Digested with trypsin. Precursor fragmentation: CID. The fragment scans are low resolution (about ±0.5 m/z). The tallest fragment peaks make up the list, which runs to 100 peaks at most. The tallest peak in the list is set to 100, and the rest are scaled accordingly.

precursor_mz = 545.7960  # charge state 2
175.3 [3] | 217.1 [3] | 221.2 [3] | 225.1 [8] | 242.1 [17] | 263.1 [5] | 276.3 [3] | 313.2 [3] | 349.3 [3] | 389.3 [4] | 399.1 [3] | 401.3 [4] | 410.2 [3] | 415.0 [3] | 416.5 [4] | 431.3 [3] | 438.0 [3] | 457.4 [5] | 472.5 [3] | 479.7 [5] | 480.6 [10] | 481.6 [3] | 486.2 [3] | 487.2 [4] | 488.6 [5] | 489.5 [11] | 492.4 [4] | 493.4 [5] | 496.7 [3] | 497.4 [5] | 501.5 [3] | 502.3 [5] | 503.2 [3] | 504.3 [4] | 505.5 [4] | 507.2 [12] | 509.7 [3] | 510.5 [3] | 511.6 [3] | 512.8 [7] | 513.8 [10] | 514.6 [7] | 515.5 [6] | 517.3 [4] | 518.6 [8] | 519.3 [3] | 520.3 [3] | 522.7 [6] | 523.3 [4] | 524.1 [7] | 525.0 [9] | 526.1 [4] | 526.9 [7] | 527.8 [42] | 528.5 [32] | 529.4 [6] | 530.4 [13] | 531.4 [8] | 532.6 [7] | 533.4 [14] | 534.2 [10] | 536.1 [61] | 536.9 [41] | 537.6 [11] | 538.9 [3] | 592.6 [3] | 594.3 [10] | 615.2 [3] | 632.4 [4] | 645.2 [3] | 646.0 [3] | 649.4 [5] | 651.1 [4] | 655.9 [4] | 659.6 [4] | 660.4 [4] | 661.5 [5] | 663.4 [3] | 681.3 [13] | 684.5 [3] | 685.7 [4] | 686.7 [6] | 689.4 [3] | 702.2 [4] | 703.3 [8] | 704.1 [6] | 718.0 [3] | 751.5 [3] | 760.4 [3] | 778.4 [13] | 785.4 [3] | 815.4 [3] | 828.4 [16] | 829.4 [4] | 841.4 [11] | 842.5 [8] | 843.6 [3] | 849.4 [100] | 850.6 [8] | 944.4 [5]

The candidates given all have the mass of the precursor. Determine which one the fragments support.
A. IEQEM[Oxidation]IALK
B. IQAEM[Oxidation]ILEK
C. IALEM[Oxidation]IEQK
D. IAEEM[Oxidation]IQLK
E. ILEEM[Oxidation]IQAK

The answer is B, IQAEM[Oxidation]ILEK.

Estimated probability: 0.99
Ion assignments:
225.1 b2-17
242.1 b2
313.2 b3
389.3 y3
489.5 y8^2
502.3 y4
536.9 prec-18^2
537.6 prec-17^2
649.4 y5
702.2 b6
778.4 y6
815.4 b7
849.4 y7
850.6 y7 13C
944.4 b8